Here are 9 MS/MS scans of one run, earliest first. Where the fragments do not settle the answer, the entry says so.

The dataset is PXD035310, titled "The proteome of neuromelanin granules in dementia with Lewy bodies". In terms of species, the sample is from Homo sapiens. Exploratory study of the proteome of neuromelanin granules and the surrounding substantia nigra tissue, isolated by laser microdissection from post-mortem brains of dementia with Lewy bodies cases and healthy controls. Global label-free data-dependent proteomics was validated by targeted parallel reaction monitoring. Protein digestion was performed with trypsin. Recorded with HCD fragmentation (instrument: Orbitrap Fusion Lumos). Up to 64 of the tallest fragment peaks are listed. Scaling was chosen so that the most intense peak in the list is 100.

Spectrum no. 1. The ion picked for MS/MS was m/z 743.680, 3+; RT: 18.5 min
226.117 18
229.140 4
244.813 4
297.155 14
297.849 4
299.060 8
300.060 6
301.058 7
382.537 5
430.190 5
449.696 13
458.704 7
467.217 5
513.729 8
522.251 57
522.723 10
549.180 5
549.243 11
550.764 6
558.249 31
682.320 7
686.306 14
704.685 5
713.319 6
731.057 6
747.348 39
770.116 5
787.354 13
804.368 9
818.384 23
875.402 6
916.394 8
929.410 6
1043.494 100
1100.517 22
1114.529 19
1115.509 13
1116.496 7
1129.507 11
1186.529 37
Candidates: not identified
Precursor neutral mass: 2228.018 Da

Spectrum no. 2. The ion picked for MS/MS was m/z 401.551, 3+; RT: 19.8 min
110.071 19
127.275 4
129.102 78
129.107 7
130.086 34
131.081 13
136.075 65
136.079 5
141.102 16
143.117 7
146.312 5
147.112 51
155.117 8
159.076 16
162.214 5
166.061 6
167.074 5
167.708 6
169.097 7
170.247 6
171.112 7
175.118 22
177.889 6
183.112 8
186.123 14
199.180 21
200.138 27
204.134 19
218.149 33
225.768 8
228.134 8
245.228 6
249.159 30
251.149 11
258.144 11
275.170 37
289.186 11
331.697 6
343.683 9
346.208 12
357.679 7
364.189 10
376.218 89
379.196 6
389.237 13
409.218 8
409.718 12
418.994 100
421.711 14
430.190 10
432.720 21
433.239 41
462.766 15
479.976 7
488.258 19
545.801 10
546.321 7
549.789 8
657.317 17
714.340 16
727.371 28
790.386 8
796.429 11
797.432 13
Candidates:
* NLK[Carbamidomethyl]EDGISAAK	0.50
* NLKE[Carbamidomethyl]DGISAAK	0.10
* NLKED[Carbamidomethyl]GISAAK	0.10
* [Carbamidomethyl]-NLKEDGISAAK	0.10
The doubt is over which residue is modified.
Precursor neutral mass: 1201.631 Da
Peaks accounted for for the leading candidate:
| m/z | ion |
|---|---|
| 129.102 | y1-H2O |
| 130.086 | y1-NH3 |
| 147.112 | y1 |
| 200.138 | a2 |
| 218.149 | y2 |
| 228.134 | b2 |
| 258.144 | internal GIS |
| 289.186 | y3 |
| 376.218 | y4 |
| 430.190 | internal K[Carbamidomethyl]ED |
| 488.258 | y9(2+) |
| 546.321 | y6 |
| 657.317 | b5 |
| 714.340 | b6 |
| 790.386 | y8 |

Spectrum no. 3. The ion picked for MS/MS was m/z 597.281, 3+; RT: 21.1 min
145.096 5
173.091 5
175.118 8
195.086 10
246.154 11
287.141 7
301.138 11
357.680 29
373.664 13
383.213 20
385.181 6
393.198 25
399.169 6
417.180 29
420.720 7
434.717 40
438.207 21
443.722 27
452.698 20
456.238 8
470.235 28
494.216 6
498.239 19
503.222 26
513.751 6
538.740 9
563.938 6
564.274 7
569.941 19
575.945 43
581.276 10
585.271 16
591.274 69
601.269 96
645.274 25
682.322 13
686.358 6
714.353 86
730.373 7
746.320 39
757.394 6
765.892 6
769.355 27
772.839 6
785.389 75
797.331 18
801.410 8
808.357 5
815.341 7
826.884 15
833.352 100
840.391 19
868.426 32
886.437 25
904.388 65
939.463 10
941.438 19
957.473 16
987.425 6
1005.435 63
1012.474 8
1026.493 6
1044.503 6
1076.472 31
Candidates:
* HGSK[Formyl]YLATASTM[Oxidation]DHAR	0.85
Precursor neutral mass: 1788.821 Da
Peaks accounted for:
| m/z | ion |
|---|---|
| 145.096 | internal AT-CO |
| 173.091 | internal AT |
| 175.118 | y1 |
| 195.086 | b2 |
| 246.154 | y2 |
| 301.138 | b5(2+) |
| 357.680 | b6(2+) |
| 373.664 | y6(2+) |
| 383.213 | y3 |
| 385.181 | y7-CH4SO(2+) |
| 393.198 | b7(2+) |
| 417.180 | y7(2+) |
| 434.717 | b8-H2O(2+) |
| 438.207 | b4 |
| 443.722 | b8(2+) |
| 452.698 | y8(2+) |
| 470.235 | b9-H2O(2+) |
| 494.216 | y9-H2O(2+) |
| 498.239 | y4 |
| 503.222 | y9(2+) |
| 513.751 | b10-H2O(2+) |
| 538.740 | y10(2+) |
| 564.274 | b11-H2O(2+) |
| 575.945 | p-CH4SO(3+) |
| 581.276 | y5-CH4SO |
| 591.274 | p-H2O(3+) |
| 601.269 | b5 |
| 645.274 | y5 |
| 682.322 | y6-CH4SO |
| 686.358 | a6 |
| 714.353 | b6 |
| 746.320 | y6 |
| 757.394 | a7 |
| 769.355 | y7-CH4SO |
| 772.839 | b14(2+) |
| 785.389 | b7 |
| 808.357 | b15(2+) |
| 815.341 | y7-H2O |
| 826.884 | y15(2+) |
| 833.352 | y7 |
| 840.391 | y8-CH4SO |
| 868.426 | b8-H2O |
| 886.437 | b8 |
| 904.388 | y8 |
| 939.463 | b9-H2O |
| 941.438 | y9-CH4SO |
| 957.473 | b9 |
| 987.425 | y9-H2O |
| 1005.435 | y9 |
| 1012.474 | y10-CH4SO |
| 1026.493 | b10-H2O |
| 1044.503 | b10 |
| 1076.472 | y10 |

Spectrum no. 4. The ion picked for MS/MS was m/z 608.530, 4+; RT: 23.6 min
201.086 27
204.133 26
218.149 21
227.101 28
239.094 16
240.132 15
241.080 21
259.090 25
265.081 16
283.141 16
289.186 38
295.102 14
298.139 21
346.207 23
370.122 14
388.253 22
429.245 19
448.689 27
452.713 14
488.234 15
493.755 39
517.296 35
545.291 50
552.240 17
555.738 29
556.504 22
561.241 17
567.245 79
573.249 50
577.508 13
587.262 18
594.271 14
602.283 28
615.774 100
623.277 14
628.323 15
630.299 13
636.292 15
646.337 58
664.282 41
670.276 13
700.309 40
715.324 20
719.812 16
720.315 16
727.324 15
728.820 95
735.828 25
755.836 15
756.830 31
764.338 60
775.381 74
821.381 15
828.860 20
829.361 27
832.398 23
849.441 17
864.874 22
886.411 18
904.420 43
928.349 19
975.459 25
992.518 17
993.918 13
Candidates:
* KEAAEE[Carbamidomethyl]KEEEPEAEEEEVAAK	0.15
* KEAAE[Carbamidomethyl]EKEEEPEAEEEEVAAK	0.15
* K[Carbamidomethyl]EAAEEKEEEPEAEEEEVAAK	0.15
* KE[Carbamidomethyl]AAEEKEEEPEAEEEEVAAK	0.10
The doubt is over which residue is modified.
Precursor neutral mass: 2430.091 Da
Peaks accounted for for the leading candidate:
| m/z | ion |
|---|---|
| 201.086 | internal EA |
| 218.149 | y2 |
| 227.101 | internal EP |
| 240.132 | b2-H2O |
| 241.080 | internal EE-H2O |
| 259.090 | internal EE |
| 289.186 | y3 |
| 298.139 | internal PEA |
| 388.253 | y4 |
| 452.713 | y8(2+) |
| 488.234 | y9(2+) |
| 517.296 | y5 |
| 573.249 | internal EE[Carbamidomethyl]KE |
| 615.774 | b10(2+) |
| 628.323 | y6-H2O |
| 646.337 | y6 |
| 715.324 | b6 |
| 719.812 | b12-H2O(2+) |
| 720.315 | b12-NH3(2+) |
| 728.820 | b12(2+) |
| 764.338 | b13(2+) |
| 775.381 | y7 |
| 828.860 | b14(2+) |
| 829.361 | b14(2+) isotope |
| 886.411 | y8-H2O |
| 904.420 | y8 |
| 975.459 | y9 |

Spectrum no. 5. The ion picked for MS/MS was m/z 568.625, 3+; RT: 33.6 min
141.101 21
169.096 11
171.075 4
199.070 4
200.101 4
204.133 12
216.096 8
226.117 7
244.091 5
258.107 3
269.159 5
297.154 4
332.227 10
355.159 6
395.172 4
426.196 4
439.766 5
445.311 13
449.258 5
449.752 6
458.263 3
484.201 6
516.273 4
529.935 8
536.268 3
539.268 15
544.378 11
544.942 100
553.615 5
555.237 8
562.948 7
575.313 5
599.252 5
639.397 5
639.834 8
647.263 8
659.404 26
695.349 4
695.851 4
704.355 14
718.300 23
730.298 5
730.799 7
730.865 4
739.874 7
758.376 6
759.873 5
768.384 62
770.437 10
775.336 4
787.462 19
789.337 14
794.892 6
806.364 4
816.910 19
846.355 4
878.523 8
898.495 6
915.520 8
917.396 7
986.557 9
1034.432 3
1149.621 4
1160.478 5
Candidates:
* APGAEEYAQQDVLKK[Carbamidomethyl]	0.70
Precursor neutral mass: 1702.853 Da
Peaks accounted for:
| m/z | ion |
|---|---|
| 141.101 | a2 |
| 169.096 | b2 |
| 200.101 | internal AQ |
| 204.133 | y1 |
| 216.096 | internal QD-CO |
| 226.117 | b3 |
| 244.091 | internal QD |
| 258.107 | internal GAE |
| 269.159 | a4 |
| 297.154 | b4 |
| 332.227 | y2 |
| 355.159 | internal PGAE |
| 426.196 | b5 |
| 445.311 | y3 |
| 449.258 | y7-H2O(2+) |
| 449.752 | y7-NH3(2+) |
| 458.263 | y7(2+) |
| 484.201 | internal PGAEE |
| 544.378 | y4 |
| 544.942 | y14(3+) |
| 555.237 | b6 |
| 562.948 | p-NH3(3+) |
| 575.313 | y9(2+) |
| 639.834 | y10(2+) |
| 647.263 | internal PGAEEY |
| 659.404 | y5 |
| 695.349 | y11-H2O(2+) |
| 695.851 | y11-H2O(2+) isotope |
| 704.355 | y11(2+) |
| 718.300 | b7 |
| 730.865 | y12-H2O(2+) |
| 739.874 | y12(2+) |
| 759.873 | y13-NH3(2+) |
| 768.384 | y13(2+) |
| 770.437 | y6-NH3 |
| 787.462 | y6 |
| 789.337 | b8 |
| 816.910 | y14(2+) |
| 898.495 | y7-NH3 |
| 915.520 | y7 |
| 917.396 | b9 |
| 986.557 | y8 |
| 1149.621 | y9 |
| 1160.478 | b11 |

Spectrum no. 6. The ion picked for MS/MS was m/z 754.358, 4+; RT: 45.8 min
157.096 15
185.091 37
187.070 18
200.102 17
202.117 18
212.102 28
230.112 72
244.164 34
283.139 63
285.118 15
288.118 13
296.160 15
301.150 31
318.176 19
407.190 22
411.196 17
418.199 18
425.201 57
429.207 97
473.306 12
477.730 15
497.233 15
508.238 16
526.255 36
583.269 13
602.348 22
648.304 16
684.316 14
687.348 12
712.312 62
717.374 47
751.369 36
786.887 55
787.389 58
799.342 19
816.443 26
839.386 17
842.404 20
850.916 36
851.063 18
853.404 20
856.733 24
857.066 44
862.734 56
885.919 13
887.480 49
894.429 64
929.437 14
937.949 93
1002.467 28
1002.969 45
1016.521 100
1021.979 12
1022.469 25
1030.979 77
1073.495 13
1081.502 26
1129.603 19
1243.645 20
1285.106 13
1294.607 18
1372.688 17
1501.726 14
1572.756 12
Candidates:
* [Carbamidomethyl]-ATAQPPTETGESSQAEENIEAVDETKPK	0.60
Precursor neutral mass: 3013.403 Da
Peaks accounted for:
| m/z | ion |
|---|---|
| 187.070 | internal GE |
| 200.102 | internal AQ |
| 202.117 | a2 |
| 212.102 | b2-H2O |
| 230.112 | b2 |
| 244.164 | y2 |
| 283.139 | b3-H2O |
| 288.118 | internal ETG |
| 296.160 | internal PPT |
| 301.150 | b3 |
| 411.196 | b4-H2O |
| 425.201 | internal PPTE |
| 429.207 | b4 |
| 473.306 | y4 |
| 526.255 | b5 |
| 583.269 | internal PPTETG |
| 602.348 | y5 |
| 717.374 | y6 |
| 751.369 | y13(2+) |
| 786.887 | y14(2+) |
| 787.389 | y14(2+) isotope |
| 816.443 | y7 |
| 842.404 | y15-NH3(2+) |
| 850.916 | y15(2+) |
| 853.404 | b8 |
| 862.734 | y24(3+) |
| 885.919 | y16-NH3(2+) |
| 887.480 | y8 |
| 894.429 | y16(2+) |
| 929.437 | y17-NH3(2+) |
| 937.949 | y17(2+) |
| 1002.467 | y18(2+) |
| 1002.969 | y18(2+) isotope |
| 1016.521 | y9 |
| 1021.979 | y19-H2O(2+) |
| 1022.469 | y19-NH3(2+) |
| 1030.979 | y19(2+) |
| 1081.502 | y20(2+) |
| 1129.603 | y10 |
| 1243.645 | y11 |
| 1372.688 | y12 |
| 1501.726 | y13 |
| 1572.756 | y14 |

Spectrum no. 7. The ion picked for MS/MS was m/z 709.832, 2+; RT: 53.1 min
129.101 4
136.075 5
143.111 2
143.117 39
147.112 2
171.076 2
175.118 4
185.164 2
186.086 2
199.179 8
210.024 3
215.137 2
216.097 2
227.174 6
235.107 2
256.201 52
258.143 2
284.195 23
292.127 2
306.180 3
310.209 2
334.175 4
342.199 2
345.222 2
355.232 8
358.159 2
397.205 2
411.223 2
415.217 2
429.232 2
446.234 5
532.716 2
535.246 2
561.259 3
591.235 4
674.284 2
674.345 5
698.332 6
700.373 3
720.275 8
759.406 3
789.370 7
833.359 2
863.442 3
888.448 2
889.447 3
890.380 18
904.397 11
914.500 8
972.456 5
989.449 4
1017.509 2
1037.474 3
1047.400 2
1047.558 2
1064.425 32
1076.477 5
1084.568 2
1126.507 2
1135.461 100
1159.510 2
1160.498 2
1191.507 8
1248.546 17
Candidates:
* [Carbamidomethyl]-ILAC[Carbamidomethyl]DDLDEAAR	0.85
Precursor neutral mass: 1417.649 Da
Peaks accounted for:
| m/z | ion |
|---|---|
| 143.117 | a1 |
| 175.118 | y1 |
| 256.201 | a2 |
| 284.195 | b2 |
| 355.232 | b3 |
| 358.159 | internal LDE |
| 446.234 | y4 |
| 532.716 | y9(2+) |
| 561.259 | y5 |
| 674.345 | y6 |
| 789.370 | y7 |
| 904.397 | y8 |
| 1047.400 | y9-NH3 |
| 1064.425 | y9 |
| 1135.461 | y10 |
| 1248.546 | y11 |

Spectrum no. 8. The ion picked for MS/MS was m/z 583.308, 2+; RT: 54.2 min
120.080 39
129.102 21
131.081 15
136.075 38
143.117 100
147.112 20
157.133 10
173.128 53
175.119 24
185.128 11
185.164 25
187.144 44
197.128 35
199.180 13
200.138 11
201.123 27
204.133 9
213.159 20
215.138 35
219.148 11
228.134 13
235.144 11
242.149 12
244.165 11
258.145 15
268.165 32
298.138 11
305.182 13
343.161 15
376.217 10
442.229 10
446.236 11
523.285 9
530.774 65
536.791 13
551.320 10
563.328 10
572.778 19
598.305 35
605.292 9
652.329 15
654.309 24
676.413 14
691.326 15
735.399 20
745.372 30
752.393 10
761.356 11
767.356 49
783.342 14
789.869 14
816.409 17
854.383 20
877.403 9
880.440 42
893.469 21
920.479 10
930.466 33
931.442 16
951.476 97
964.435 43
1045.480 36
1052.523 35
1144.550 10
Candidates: no peptide assigned
Precursor neutral mass: 1164.601 Da

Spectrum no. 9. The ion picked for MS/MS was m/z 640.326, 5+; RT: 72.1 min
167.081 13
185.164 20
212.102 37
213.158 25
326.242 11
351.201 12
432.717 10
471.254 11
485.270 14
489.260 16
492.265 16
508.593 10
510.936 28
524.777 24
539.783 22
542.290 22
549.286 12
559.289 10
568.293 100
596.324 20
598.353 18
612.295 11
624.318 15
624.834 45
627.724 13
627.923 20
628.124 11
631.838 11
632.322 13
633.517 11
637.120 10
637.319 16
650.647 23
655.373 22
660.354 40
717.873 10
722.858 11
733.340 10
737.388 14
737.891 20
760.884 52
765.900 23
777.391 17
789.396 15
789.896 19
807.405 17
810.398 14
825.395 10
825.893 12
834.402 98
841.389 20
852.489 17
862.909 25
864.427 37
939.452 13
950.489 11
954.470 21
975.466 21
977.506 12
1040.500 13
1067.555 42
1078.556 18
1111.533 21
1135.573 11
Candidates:
* KVADALTNAVAHVDDM[Oxidation]PNALSALSDLHAH[Carbamidomethyl]K	0.15
* KVADALTNAVAHVDDM[Oxidation]PNALSALSDLH[Carbamidomethyl]AHK	0.15
* KVADALTNAVAHVDDM[Oxidation]PNALSALSD[Carbamidomethyl]LHAHK	0.05
The doubt is over which residue is modified.
Precursor neutral mass: 3196.594 Da
Peaks accounted for for the leading candidate:
| m/z | ion |
|---|---|
| 212.102 | internal PN |
| 432.717 | y7(2+) |
| 485.270 | b5 |
| 489.260 | y8(2+) |
| 510.936 | y14(3+) |
| 524.777 | y9(2+) |
| 549.286 | y4 |
| 559.289 | y10-H2O(2+) |
| 568.293 | y10(2+) |
| 596.324 | b12(2+) |
| 598.353 | b6 |
| 624.834 | y11(2+) |
| 650.647 | b19(3+) |
| 660.354 | y12(2+) |
| 760.884 | b15(2+) |
| 765.900 | y14(2+) |
| 777.391 | y6 |
| 825.395 | b16-H2O(2+) |
| 825.893 | b16-NH3(2+) |
| 834.402 | b16(2+) |
| 864.427 | y7 |
| 975.466 | b19(2+) |
| 977.506 | y8 |
| 1135.573 | y10 |